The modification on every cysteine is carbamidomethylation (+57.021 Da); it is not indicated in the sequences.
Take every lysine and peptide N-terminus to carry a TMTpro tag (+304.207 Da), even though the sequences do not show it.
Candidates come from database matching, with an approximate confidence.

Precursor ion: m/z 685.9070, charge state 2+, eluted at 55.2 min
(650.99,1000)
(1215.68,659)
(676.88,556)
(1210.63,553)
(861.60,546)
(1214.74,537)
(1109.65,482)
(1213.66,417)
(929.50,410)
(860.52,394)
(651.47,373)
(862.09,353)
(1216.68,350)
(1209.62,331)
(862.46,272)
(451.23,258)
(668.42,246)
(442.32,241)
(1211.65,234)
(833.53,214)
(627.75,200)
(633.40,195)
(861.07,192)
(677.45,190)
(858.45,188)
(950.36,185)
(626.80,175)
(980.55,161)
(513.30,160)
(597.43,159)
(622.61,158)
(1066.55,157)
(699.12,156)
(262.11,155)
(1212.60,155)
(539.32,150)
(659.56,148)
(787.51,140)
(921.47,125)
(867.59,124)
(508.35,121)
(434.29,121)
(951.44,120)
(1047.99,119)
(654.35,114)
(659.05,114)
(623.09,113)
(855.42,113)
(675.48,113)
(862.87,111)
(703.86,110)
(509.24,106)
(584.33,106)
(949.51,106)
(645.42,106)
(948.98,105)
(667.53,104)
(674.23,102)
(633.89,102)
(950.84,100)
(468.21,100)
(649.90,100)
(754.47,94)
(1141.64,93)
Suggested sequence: HAAGLLIESR - 99%
PTMs: only the fixed ones; Explained intensity: 20%; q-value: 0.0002; Taxon: Streptomyces formicae; Order not shown by the fragments: G4-L5, S9-R10
Peak annotations: 262.11 [y2] | 442.32 [b1] | 513.30 [b2] | 584.33 [b3] | 676.88 [p-H2O^2] | 754.47 [b5] | 787.51 [y7] | 858.45 [y8] | 867.59 [b6] | 929.50 [y9] | 980.55 [b7] | 1109.65 [b8]

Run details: Taxon: Streptomyces formicae. The proteins were cleaved with trypsin. The fragmentation method was CID, and the measurements were made on Orbitrap Eclipse. The fragment scans are low resolution (about ±0.5 m/z).